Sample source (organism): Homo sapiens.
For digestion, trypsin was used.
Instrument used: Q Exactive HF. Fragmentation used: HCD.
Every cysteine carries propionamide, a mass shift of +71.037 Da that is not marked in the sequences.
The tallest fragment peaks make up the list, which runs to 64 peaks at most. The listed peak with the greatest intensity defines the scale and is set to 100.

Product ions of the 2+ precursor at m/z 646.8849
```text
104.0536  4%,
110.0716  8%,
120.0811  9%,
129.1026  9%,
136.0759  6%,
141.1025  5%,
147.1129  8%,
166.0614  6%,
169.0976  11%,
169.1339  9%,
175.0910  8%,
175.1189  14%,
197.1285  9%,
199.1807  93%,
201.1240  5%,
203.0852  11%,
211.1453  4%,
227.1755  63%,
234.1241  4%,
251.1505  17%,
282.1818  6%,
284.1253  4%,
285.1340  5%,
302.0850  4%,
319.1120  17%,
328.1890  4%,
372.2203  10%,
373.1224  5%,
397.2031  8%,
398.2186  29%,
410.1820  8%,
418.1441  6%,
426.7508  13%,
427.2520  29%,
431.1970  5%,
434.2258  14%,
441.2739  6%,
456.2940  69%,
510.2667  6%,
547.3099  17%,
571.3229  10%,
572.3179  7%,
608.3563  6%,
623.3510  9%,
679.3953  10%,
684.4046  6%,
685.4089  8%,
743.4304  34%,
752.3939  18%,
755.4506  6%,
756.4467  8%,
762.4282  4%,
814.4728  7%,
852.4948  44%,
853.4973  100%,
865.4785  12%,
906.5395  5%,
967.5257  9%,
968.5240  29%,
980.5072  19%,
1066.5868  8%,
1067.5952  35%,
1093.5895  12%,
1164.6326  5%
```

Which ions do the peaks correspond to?
y1	175.1189
a2	199.1807
b2	227.1755
internal PAL	282.1818
internal DPA	284.1253
internal IVD	328.1890
y8++	426.7508
b4	441.2739
y4	456.2940
y5	571.3229
y6	684.4046
y8	852.4948
y9	967.5257
y10	1066.5868

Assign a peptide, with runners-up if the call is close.
LIVDPALDPALR
ID confidence: 99%

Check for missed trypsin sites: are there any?
Missed cleavages: none.

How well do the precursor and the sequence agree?
Computed m/z 646.8823, giving +4.1 ppm error.

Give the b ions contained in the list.
b2 and b4.